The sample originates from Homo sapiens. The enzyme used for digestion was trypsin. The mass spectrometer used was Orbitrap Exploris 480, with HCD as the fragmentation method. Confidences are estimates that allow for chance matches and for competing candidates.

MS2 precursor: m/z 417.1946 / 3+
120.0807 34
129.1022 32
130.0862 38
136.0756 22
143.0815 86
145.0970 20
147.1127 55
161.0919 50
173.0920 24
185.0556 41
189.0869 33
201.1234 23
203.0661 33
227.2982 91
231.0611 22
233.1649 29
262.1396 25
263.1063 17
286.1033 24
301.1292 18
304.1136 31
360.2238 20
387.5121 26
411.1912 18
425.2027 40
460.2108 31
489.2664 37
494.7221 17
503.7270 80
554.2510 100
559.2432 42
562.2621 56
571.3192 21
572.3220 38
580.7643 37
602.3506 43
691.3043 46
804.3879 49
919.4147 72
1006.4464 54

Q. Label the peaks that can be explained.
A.
129.1022 → y1-H2O
130.0862 → y1-NH3
136.0756 → imm. Y
143.0815 → b2
145.0970 → int. AT-CO
147.1127 → y1
161.0919 → int. TS-CO
173.0920 → int. AT
185.0556 → int. SD-H2O
189.0869 → int. TS
203.0661 → int. SD
262.1396 → y2
286.1033 → int. TSD-H2O
301.1292 → int. HY
304.1136 → int. TSD
411.1912 → precursor-H2O^3
425.2027 → y3
460.2108 → y7^2
494.7221 → b9^2
503.7270 → y8^2
554.2510 → y9^2
562.2621 → y4
580.7643 → y10-H2O^2
691.3043 → y5
804.3879 → y6
919.4147 → y7
1006.4464 → y8

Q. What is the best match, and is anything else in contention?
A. AATSDLEHYDK (confidence 99%)

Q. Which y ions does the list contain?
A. y1, y2, y3, y4, y5, y6, y7, y8 and y9.

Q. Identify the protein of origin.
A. Nucleobindin-2 (NUCB2, P80303), residues 161 to 171.

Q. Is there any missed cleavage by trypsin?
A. No, none.

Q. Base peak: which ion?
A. The ion observed at m/z 554.2510 is y9^2. It represents the last 9 residues (TSDLEHYDK), charge 2+.